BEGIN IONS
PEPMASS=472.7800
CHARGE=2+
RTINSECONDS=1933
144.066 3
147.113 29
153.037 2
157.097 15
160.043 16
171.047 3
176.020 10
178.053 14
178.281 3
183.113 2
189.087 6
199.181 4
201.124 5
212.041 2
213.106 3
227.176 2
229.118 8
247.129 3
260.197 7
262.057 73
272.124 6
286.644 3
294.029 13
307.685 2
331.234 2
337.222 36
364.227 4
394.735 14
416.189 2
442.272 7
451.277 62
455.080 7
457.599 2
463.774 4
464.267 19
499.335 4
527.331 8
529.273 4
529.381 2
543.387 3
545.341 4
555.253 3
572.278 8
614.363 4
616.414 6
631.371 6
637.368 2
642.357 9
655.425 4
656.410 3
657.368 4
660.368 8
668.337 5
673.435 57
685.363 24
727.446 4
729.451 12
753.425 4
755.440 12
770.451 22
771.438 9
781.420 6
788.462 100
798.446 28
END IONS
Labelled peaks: y1 (147.113) | y2 (260.197) | y4 (529.381) | y5 (616.414) | y6 (673.435) | y6++ (337.222) | y7 (788.462) | y7++ (394.735) | b1 (157.097) | b2 (272.124) | b5 (572.278) | b5++ (286.644) | b6 (685.363) | b7 (798.446) | y6-H2O (655.425) | y6-NH3 (656.410) | y7-H2O (770.451) | y7-NH3 (771.438) | b5-NH3 (555.253) | b6-NH3 (668.337) | b7-NH3 (781.420) | a6 (657.368) | prec-H2O++ (463.774) | prec-NH3++ (464.267) | int. LI-CO (199.181) | int. LI (227.176) | int. DGSR (416.189)
Possible peptides:
1. [Carbamyl]-LDGSRLIK: fairly confident, 85%
Monoisotopic mass: 943.5451 Da | Matched intensity: 56% | Cleavages seen: 7 of 7 | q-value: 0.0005 | Source protein: Small ribosomal subunit protein eS7 (RPS7, P62081) | Protein positions: 148-155 | Taxon: Homo sapiens | Observed mass: 943.545 Da

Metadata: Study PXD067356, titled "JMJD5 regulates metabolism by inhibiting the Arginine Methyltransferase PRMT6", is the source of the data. The study covers Homo sapiens and Mus musculus. Sample details: genotype: JMJD5 wild type. Enzyme used for proteolysis: trypsin. How were the spectra acquired? On Orbitrap Fusion Lumos, using HCD.